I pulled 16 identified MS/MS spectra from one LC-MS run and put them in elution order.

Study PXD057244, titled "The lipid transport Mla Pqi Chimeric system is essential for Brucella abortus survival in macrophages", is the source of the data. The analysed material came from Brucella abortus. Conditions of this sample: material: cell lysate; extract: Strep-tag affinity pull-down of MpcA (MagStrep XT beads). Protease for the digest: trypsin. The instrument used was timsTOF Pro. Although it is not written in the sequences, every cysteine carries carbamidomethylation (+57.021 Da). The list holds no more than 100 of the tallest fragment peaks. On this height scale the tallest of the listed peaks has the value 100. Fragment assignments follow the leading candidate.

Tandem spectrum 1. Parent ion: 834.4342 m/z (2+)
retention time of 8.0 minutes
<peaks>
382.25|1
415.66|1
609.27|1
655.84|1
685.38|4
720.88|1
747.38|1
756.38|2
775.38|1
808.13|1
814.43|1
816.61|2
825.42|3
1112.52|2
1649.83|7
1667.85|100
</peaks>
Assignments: [(685.38, "y5"), (1112.52, "b9"), (747.38, "b12^2+"), (825.42, "parent-H2O^2+"), (1667.85, "parent")]
Proposed peptides:
1. VEEEKPRDERPQR (good, 90%)

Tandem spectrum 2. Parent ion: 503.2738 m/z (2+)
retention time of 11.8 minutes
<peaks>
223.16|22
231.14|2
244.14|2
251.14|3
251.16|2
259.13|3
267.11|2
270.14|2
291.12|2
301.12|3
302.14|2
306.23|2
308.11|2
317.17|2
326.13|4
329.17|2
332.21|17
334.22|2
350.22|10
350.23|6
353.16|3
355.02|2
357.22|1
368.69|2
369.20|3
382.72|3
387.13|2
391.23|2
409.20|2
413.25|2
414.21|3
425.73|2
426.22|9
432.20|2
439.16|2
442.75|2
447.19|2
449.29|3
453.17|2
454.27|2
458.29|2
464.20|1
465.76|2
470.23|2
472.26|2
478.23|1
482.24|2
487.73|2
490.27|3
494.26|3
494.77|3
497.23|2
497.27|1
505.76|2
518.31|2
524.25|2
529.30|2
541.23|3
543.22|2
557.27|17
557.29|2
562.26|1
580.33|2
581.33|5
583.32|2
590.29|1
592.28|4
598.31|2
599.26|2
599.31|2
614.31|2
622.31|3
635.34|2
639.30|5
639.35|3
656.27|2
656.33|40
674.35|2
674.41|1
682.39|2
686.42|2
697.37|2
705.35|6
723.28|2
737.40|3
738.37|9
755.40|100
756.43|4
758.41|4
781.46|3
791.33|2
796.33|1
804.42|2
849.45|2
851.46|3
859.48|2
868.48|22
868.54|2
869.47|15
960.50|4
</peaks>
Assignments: [(369.20, "y3"), (426.22, "y4"), (557.27, "y5"), (656.33, "y6"), (755.40, "y7"), (868.48, "y8"), (350.22, "b3"), (449.29, "b4"), (580.33, "b5"), (409.20, "y4-NH3"), (639.30, "y6-NH3"), (738.37, "y7-NH3"), (851.46, "y8-NH3"), (332.21, "b3-H2O"), (223.16, "a2"), (494.77, "parent-NH3^2+"), (326.13, "int(MGH)")]
Proposed peptides:
1. HIVVMGHGR (firm, 99%)

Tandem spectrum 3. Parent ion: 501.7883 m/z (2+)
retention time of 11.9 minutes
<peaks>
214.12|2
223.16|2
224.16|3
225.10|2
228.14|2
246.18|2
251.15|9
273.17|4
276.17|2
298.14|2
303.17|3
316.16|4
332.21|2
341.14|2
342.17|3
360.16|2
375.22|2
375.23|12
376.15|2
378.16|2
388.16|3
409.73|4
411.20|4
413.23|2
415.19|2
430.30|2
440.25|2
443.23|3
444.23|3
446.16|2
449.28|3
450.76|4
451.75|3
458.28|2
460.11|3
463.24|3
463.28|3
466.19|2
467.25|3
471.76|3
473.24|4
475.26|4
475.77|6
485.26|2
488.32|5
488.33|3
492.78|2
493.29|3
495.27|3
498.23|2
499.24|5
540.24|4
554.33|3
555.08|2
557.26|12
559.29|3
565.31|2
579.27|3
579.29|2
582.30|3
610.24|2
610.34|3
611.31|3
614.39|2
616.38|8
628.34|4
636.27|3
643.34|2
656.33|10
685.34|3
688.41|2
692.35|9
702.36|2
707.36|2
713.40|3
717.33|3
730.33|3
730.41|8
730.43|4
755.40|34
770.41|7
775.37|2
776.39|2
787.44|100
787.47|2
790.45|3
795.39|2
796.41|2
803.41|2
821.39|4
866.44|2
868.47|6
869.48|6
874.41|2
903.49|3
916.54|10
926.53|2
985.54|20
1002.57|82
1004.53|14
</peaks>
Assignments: [(375.23, "y3"), (488.32, "y4"), (616.38, "y5"), (730.43, "y6"), (787.44, "y7"), (458.28, "y8^2+"), (628.34, "b6"), (713.40, "y6-NH3"), (770.41, "y7-NH3"), (498.23, "b5-NH3"), (610.34, "b6-H2O"), (611.31, "b6-NH3"), (492.78, "parent-H2O^2+"), (1002.57, "parent")]
Proposed peptides:
1. SKGNQLSIR (firm, 99%)

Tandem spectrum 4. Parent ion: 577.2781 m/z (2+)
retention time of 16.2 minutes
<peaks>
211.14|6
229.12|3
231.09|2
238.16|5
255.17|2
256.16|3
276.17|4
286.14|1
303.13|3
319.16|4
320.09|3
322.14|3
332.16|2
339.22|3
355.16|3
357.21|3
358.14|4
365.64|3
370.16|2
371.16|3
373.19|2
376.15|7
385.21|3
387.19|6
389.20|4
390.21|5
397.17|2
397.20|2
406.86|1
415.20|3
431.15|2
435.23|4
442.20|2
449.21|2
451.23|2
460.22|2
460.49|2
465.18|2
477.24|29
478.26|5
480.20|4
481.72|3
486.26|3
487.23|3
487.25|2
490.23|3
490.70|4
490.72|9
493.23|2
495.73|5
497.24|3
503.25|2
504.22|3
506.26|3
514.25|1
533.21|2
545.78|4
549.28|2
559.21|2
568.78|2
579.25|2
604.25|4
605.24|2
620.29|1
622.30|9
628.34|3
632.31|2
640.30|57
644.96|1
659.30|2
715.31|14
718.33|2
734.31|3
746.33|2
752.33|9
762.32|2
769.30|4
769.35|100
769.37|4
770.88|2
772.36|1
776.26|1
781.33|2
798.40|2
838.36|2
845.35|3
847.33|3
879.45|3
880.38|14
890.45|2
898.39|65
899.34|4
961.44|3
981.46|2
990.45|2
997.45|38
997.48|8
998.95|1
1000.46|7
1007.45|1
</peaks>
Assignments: [(276.17, "y2"), (390.21, "y3"), (477.24, "y4"), (640.30, "y5"), (769.35, "y6"), (898.39, "y7"), (997.45, "y8"), (256.16, "b3"), (385.21, "b4"), (514.25, "b5"), (460.22, "y4-NH3"), (622.30, "y5-H2O"), (880.38, "y7-H2O"), (490.23, "y8-H2O^2+"), (490.72, "y8-NH3^2+"), (238.16, "b3-H2O"), (659.30, "b6-H2O"), (746.33, "b7-H2O"), (357.21, "a4"), (229.12, "int(VE)"), (303.13, "int(SNT)")]
Proposed peptides:
1. GVVEEYSNTR (firm, 99%)

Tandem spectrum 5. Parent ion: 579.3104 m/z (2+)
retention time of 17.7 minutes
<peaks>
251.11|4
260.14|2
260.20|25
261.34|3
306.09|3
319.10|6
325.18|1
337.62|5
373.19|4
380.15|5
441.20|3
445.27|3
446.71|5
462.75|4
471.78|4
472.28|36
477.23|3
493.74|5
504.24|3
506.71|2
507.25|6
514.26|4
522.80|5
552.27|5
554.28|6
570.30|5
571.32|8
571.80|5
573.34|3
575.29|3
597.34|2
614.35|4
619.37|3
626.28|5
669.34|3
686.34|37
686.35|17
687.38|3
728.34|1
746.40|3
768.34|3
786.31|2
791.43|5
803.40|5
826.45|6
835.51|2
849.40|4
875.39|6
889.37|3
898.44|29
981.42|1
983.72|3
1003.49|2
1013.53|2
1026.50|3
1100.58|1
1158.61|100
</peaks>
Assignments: [(260.20, "y2"), (472.28, "y4"), (571.32, "b5"), (686.35, "b6"), (898.44, "b8"), (441.20, "b4-NH3"), (554.28, "b5-NH3"), (570.30, "parent-H2O^2+")]
Proposed peptides:
1. RATEIDPDLK (good, 90%)

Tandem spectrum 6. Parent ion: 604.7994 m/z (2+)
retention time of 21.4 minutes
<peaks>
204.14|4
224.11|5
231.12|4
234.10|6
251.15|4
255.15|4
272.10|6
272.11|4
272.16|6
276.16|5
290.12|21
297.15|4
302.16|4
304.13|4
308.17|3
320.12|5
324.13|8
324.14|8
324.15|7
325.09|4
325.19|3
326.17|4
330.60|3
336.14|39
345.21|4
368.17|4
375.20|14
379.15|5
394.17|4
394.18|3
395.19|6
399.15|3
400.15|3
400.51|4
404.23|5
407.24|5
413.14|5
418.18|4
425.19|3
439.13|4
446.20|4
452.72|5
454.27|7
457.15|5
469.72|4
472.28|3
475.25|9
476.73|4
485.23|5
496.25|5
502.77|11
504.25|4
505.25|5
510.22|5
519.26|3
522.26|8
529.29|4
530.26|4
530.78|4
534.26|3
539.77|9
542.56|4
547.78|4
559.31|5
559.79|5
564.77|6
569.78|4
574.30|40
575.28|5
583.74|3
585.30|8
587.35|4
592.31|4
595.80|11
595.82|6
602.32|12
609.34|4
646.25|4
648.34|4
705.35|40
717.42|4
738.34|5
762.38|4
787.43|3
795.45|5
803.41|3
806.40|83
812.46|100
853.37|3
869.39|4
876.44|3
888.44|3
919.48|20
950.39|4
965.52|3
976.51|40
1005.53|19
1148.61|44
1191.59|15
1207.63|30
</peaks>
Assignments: [(404.23, "y4"), (519.26, "y5"), (705.35, "y7"), (806.40, "y8"), (919.48, "y9"), (976.51, "y10"), (290.12, "b3"), (504.25, "b5"), (395.19, "y8-NH3^2+"), (530.78, "y11-NH3^2+"), (272.10, "b3-H2O"), (585.30, "b6-H2O"), (595.80, "parent-H2O^2+"), (272.16, "int(TGI)")]
Proposed peptides:
1. MTGITVSDSAAR (firm, 99%)

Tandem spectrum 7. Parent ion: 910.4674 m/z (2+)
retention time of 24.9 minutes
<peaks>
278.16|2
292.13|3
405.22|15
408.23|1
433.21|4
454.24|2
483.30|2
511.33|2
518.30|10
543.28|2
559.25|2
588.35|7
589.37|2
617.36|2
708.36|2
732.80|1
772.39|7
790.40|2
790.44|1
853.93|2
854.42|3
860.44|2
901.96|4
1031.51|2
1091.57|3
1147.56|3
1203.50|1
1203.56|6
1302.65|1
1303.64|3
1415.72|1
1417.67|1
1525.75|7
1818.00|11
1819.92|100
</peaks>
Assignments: [(588.35, "y5"), (1031.51, "y9"), (1203.56, "y11"), (1302.65, "y12"), (1415.72, "y13"), (708.36, "y13^2+"), (772.39, "y14^2+"), (853.93, "y15^2+"), (405.22, "b3"), (518.30, "b4"), (617.36, "b5"), (1525.75, "y14-H2O"), (589.37, "a5"), (901.96, "parent-NH3^2+"), (1819.92, "parent"), (854.42, "y15^2+ 13C")]
Proposed peptides:
1. IYQIVGDQEADVKEGR (good, 90%)

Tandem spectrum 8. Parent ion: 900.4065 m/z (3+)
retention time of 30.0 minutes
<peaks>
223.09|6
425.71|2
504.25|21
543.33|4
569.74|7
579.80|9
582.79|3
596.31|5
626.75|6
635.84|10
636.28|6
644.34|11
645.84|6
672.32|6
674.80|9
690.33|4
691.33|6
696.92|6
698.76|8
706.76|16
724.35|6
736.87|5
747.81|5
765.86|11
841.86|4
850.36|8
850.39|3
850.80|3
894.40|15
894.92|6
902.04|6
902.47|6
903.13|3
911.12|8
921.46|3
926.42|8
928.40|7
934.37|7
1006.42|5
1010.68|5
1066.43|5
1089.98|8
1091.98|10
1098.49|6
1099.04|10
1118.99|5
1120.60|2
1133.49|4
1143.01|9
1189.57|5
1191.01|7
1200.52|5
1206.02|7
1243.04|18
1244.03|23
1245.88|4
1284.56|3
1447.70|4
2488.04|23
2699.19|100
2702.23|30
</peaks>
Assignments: [(504.25, "y4"), (690.33, "y5"), (850.36, "y6"), (1066.43, "y8"), (626.75, "y10^2+"), (706.76, "y11^2+"), (1243.04, "y21^2+"), (644.34, "b12^2+"), (1447.70, "b13"), (724.35, "b13^2+"), (1098.49, "b19^2+"), (1206.02, "b21^2+"), (672.32, "y5-H2O"), (934.37, "y7-NH3"), (1191.01, "y20-NH3^2+"), (635.84, "b12-NH3^2+"), (1089.98, "b19-NH3^2+"), (1133.49, "b20-NH3^2+"), (894.40, "parent-H2O^3+"), (2699.19, "parent")]
Proposed peptides:
1. TISYGNERPVAVCDADTCWSQNR (good, 90%)

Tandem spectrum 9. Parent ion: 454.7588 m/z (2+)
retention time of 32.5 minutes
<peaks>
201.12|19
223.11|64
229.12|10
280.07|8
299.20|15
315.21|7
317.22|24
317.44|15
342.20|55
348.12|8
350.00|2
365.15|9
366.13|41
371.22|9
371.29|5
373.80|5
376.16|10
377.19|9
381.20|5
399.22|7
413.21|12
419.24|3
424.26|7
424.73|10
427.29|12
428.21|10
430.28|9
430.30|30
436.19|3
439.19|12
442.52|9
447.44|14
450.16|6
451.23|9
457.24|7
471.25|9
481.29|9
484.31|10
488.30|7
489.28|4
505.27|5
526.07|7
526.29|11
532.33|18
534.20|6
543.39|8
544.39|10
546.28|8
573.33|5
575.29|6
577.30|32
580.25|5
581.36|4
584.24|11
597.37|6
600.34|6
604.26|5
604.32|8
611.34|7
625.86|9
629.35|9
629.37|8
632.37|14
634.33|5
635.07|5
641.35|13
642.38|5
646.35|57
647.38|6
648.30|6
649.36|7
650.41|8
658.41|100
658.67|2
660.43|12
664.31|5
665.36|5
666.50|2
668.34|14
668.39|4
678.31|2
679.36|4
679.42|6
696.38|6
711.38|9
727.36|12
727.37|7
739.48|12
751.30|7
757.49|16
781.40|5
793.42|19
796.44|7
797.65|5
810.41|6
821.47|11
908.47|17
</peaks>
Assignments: [(317.22, "y3"), (430.30, "y4"), (543.39, "y5"), (658.41, "y6"), (821.47, "y7"), (366.13, "b3"), (348.12, "b3-H2O"), (223.11, "a2"), (342.20, "int(DIL)"), (505.27, "int(YDIL)")]
Proposed peptides:
1. SYDILIGK (firm, 99%)

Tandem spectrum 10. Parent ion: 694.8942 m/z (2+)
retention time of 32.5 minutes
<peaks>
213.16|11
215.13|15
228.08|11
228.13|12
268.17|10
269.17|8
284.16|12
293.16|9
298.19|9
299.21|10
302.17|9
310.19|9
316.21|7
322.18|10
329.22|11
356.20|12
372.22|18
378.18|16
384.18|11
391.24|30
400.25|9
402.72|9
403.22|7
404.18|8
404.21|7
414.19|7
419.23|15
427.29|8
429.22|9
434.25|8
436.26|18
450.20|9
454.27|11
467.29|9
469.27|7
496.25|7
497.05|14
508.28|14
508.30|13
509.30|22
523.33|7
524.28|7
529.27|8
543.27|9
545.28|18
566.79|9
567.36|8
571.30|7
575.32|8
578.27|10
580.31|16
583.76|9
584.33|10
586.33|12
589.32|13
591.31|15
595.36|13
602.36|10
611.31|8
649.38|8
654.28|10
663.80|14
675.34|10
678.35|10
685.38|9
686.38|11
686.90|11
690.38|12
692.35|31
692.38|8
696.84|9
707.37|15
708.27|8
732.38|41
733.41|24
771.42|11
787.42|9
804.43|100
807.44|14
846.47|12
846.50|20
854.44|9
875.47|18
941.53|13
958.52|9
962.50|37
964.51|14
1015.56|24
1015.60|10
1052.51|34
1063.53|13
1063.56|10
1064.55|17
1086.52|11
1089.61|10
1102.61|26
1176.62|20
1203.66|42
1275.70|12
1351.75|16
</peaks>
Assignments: [(391.24, "y3"), (707.37, "y6"), (804.43, "y7"), (402.72, "y7^2+"), (875.47, "y8"), (962.50, "y9"), (1063.53, "y10"), (1176.62, "y11"), (1275.70, "y12"), (213.16, "b2"), (427.29, "b4"), (580.31, "y11-NH3^2+"), (567.36, "b6-H2O"), (686.38, "parent-NH3^2+"), (284.16, "int(ITS-H2O)"), (302.17, "int(ITS)")]
Proposed peptides:
1. IVITSAPQSTPFK (firm, 99%)

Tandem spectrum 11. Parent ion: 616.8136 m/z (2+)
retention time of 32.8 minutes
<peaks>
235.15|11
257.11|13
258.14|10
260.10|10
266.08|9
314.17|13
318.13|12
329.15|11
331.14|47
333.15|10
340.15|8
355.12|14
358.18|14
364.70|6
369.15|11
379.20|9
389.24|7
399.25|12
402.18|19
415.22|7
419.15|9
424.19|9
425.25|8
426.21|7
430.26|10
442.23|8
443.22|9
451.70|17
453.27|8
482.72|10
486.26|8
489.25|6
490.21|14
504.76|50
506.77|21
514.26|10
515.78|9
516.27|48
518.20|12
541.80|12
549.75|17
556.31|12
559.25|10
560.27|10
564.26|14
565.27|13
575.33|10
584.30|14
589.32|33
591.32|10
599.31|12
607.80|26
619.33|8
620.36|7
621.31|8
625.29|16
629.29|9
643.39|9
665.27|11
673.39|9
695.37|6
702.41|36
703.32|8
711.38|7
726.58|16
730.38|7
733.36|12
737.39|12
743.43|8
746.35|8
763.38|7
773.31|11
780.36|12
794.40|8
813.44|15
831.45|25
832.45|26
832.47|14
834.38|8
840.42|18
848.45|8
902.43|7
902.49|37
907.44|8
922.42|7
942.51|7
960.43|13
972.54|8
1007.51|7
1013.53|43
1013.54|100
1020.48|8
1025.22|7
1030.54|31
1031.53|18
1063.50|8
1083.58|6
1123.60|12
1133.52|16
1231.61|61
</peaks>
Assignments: [(389.24, "y3"), (589.32, "y5"), (702.41, "y6"), (831.45, "y7"), (902.49, "y8"), (1030.54, "y9"), (515.78, "y9^2+"), (331.14, "b3"), (402.18, "b4"), (258.14, "y2-H2O"), (813.44, "y7-H2O"), (1013.53, "y9-NH3"), (506.77, "y9-H2O^2+"), (607.80, "parent-H2O^2+"), (314.17, "int(AEL)"), (442.23, "int(QAEL)"), (443.22, "int(AELE)")]
Proposed peptides:
1. AMQAELEALEK (firm, 99%)

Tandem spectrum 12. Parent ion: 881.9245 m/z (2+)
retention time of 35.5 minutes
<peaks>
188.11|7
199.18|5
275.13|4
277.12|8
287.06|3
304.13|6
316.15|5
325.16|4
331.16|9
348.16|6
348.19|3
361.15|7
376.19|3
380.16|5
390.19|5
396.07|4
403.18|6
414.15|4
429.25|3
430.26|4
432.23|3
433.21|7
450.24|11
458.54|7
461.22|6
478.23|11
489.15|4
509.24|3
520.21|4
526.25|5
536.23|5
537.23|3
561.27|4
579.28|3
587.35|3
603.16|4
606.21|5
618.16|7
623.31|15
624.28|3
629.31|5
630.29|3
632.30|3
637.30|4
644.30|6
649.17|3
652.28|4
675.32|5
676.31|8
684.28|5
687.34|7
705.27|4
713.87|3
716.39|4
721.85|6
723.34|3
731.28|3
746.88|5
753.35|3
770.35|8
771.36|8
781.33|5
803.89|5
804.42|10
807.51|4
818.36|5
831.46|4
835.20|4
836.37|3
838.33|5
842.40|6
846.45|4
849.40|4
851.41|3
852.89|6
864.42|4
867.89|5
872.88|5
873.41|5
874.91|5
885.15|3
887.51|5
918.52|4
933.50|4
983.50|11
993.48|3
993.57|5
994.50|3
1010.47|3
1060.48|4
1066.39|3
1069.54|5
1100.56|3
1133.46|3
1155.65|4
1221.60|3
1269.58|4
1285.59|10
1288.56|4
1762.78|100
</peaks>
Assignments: [(348.19, "y3"), (623.31, "y5"), (770.35, "y6"), (1069.54, "y9"), (1285.59, "y11"), (478.23, "b5"), (579.28, "b6"), (781.33, "b8"), (993.48, "b10"), (331.16, "y3-NH3"), (1221.60, "y11-CH4SO"), (304.13, "b3-H2O"), (361.15, "b4-H2O"), (561.27, "b6-H2O"), (1269.58, "b12-H2O"), (450.24, "a5"), (873.41, "parent-NH3^2+")]
Proposed peptides:
1. GTYGVTDSVIM[+15.9949]FQNSK (good, 90%)

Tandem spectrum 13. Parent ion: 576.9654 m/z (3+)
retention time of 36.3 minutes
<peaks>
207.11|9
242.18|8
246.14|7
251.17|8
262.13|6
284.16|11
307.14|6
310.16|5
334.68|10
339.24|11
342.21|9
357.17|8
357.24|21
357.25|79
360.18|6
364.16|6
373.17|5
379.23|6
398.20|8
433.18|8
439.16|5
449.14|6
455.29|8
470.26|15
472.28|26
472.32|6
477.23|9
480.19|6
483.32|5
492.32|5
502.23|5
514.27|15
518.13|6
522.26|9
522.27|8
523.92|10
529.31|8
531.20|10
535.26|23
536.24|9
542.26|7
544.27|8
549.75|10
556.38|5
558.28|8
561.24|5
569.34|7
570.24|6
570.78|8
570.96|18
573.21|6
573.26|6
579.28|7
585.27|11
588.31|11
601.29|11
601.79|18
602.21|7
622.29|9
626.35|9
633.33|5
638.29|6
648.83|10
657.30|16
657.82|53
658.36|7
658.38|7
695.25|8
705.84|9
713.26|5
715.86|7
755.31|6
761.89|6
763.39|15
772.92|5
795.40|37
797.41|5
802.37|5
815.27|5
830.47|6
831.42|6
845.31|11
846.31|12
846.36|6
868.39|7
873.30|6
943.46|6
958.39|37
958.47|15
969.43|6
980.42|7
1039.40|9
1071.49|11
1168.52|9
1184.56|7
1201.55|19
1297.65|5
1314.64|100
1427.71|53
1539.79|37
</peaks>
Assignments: [(357.25, "y3"), (472.28, "y4"), (795.40, "y7"), (398.20, "y7^2+"), (958.47, "y8"), (1201.55, "y10"), (601.29, "y10^2+"), (1314.64, "y11"), (657.82, "y11^2+"), (1427.71, "y12"), (514.27, "y13^3+"), (242.18, "y2-H2O"), (339.24, "y3-H2O"), (535.26, "y9-NH3^2+"), (648.83, "y11-H2O^2+"), (705.84, "y12-NH3^2+"), (761.89, "y13-H2O^2+"), (284.16, "b3-H2O"), (570.96, "parent-H2O^3+"), (439.16, "int(HADD)"), (455.29, "int(LILD)"), (470.26, "int(ILDQ)")]
Proposed peptides:
1. STLILDQYHADDPLK (firm, 99%)

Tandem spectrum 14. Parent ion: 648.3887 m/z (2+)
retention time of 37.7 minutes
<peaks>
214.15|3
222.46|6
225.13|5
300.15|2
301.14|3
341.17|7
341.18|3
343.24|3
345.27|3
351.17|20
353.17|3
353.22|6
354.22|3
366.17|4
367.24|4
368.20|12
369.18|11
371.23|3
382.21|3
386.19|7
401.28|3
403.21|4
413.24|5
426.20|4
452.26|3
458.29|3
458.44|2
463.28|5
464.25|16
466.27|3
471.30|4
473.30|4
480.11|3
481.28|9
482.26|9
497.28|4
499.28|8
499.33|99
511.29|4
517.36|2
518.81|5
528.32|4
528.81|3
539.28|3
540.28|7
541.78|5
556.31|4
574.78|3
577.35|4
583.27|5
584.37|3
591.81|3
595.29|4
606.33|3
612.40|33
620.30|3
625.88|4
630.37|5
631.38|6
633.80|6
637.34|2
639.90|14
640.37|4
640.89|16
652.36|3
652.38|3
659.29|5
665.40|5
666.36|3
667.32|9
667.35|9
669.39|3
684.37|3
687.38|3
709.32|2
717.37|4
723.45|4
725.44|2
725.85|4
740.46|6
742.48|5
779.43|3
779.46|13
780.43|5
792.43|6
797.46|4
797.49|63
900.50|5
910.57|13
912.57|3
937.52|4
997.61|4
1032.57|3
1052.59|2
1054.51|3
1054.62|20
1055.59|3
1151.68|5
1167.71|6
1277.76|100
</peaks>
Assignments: [(499.33, "y5"), (612.40, "y6"), (740.46, "y7"), (797.49, "y8"), (910.57, "y9"), (997.61, "y10"), (1054.62, "y11"), (1167.71, "y12"), (584.37, "y12^2+"), (499.28, "b5"), (556.31, "b6"), (684.37, "b7"), (797.46, "b8"), (518.81, "y11-H2O^2+"), (225.13, "b2-NH3"), (368.20, "b4-H2O"), (369.18, "b4-NH3"), (481.28, "b5-H2O"), (482.26, "b5-NH3"), (539.28, "b6-NH3"), (666.36, "b7-H2O"), (667.35, "b7-NH3"), (779.43, "b8-H2O"), (780.43, "b8-NH3"), (1032.57, "b11-H2O"), (214.15, "a2"), (471.30, "a5"), (367.24, "int(IPGV)"), (371.23, "int(LGSL)")]
Proposed peptides:
1. QLGSLGQIPGVVK (firm, 99%)

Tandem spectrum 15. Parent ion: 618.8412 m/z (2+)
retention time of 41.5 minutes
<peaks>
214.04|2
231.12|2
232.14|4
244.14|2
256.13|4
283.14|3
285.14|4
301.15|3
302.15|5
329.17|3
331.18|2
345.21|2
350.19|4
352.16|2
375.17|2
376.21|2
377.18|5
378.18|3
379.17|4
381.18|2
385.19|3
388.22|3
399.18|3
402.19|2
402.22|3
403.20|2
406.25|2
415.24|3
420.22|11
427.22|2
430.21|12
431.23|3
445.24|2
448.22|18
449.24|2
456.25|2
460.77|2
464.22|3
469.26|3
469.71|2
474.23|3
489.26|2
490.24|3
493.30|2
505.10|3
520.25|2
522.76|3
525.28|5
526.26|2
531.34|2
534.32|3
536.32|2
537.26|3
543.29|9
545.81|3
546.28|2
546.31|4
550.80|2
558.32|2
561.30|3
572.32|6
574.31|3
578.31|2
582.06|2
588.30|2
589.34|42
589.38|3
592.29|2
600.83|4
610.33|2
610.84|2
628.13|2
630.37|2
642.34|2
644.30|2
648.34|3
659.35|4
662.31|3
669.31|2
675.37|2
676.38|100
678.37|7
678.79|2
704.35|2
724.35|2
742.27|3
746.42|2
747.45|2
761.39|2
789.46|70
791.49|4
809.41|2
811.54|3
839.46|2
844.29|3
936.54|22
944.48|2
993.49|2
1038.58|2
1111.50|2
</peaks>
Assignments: [(232.14, "y2"), (589.34, "y5"), (676.38, "y6"), (789.46, "y7"), (936.54, "y8"), (301.15, "b4"), (448.22, "b5"), (561.30, "b6"), (648.34, "b7"), (572.32, "y5-NH3"), (659.35, "y6-NH3"), (545.81, "y10-H2O^2+"), (546.31, "y10-NH3^2+"), (574.31, "y11-H2O^2+"), (283.14, "b4-H2O"), (430.21, "b5-H2O"), (543.29, "b6-H2O"), (610.33, "parent-NH3^2+"), (377.18, "int(GATF)"), (415.24, "int(PFIG)"), (445.24, "int(FISP)")]
Proposed peptides:
1. AGATFISPFIGR (good, 90%)

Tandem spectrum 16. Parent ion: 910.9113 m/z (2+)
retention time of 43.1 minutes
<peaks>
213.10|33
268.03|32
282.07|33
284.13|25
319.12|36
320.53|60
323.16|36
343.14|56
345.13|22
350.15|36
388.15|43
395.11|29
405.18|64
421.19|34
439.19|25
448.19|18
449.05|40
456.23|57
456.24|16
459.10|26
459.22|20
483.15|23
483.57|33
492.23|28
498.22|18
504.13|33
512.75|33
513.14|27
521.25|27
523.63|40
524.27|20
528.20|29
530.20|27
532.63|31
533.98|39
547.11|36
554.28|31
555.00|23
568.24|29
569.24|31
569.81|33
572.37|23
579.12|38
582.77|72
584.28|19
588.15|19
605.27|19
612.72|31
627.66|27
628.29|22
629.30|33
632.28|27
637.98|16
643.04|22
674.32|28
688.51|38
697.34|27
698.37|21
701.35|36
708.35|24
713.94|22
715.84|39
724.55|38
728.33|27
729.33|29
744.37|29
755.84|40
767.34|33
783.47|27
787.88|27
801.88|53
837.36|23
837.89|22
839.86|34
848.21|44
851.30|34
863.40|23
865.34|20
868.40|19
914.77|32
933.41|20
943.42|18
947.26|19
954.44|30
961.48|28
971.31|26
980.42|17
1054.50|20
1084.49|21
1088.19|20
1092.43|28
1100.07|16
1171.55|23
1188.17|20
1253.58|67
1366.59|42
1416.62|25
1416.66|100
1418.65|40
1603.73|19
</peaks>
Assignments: [(405.18, "y3"), (568.24, "y4"), (767.34, "y6"), (868.40, "y7"), (343.14, "b3"), (456.23, "b4"), (1054.50, "b10"), (1253.58, "b12"), (1416.66, "b13"), (837.36, "b8-NH3")]
Proposed peptides:
1. NMPIPADDVTQAYWAE (good, 90%)